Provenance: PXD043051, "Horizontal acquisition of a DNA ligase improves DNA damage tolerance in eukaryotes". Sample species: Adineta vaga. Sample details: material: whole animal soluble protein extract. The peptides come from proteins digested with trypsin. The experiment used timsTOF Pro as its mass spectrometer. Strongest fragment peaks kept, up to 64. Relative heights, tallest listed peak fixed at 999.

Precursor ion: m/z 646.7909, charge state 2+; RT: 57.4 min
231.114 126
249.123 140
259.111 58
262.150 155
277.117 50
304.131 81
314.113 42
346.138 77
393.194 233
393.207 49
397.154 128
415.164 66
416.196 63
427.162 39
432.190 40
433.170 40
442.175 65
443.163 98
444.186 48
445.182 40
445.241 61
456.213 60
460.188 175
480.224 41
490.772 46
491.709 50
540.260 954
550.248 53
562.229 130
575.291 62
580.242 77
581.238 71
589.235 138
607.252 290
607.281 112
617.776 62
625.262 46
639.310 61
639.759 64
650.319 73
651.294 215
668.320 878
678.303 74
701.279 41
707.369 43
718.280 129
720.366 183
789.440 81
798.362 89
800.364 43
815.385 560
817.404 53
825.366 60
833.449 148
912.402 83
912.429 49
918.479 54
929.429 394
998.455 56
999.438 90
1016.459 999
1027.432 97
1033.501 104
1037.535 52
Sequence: EFSNFQFMSR (99%)
Modified residues: none
Formula: C58H81N15O17S
Calculated mass: 1291.5656 Da
Precursor error: +1.3 ppm
Cleavages seen: 7 of 9
Neutral mass: 1291.567 Da
Assignments:
y2	262.150
y3	393.194
y4	540.260
y5	668.320
y6	815.385
y7	929.429
y8	1016.459
b2	277.117
b5	625.262
y5-NH3	651.294
y6-NH3	798.362
y7-NH3	912.402
y7-H2O^2+	456.213
y8-H2O	998.455
y8-NH3	999.438
b2-H2O	259.111
b3-H2O	346.138
b4-H2O	460.188
b5-H2O	607.252
a2	249.123